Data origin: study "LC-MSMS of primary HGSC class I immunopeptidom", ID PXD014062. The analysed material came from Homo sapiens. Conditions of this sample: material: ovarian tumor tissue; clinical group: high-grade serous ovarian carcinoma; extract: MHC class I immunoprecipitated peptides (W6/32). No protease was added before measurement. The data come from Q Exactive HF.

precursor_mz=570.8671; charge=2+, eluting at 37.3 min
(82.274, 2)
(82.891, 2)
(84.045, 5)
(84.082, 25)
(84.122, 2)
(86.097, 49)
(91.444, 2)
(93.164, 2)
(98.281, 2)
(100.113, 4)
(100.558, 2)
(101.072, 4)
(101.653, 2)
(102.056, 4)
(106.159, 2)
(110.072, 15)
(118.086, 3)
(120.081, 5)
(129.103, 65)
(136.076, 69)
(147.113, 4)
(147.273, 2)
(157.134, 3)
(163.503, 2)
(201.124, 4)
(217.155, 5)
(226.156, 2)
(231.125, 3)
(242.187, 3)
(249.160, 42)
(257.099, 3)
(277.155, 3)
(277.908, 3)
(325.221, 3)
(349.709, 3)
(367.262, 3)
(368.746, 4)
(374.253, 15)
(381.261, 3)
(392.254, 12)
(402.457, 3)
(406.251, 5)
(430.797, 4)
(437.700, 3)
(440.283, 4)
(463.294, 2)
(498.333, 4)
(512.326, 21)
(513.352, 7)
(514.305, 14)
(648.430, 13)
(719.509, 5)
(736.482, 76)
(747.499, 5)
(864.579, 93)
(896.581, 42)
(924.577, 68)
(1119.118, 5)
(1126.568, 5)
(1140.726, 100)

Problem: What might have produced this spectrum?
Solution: YLKHRLIVV [99%]

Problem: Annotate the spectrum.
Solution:
84.082: Imm-K-NH3
86.097: Imm-L/I
110.072: Imm-H
118.086: y1
136.076: Imm-Y
217.155: y2
242.187: int(LK)
249.160: a2
277.155: b2
349.709: b5++
368.746: y6++
406.251: b6++
512.326: b8++
736.482: y6
864.579: y7
896.581: a7
924.577: b7
1140.726: parent

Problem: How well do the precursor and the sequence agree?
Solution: Compared with the calculated m/z (570.8662), the error amounts to +1.5 ppm.

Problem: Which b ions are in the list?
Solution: b2, b5, b6, b7 and b8.

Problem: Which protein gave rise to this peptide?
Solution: Signal transducer and activator of transcription 2 (STAT2, P52630), residues 690 to 698.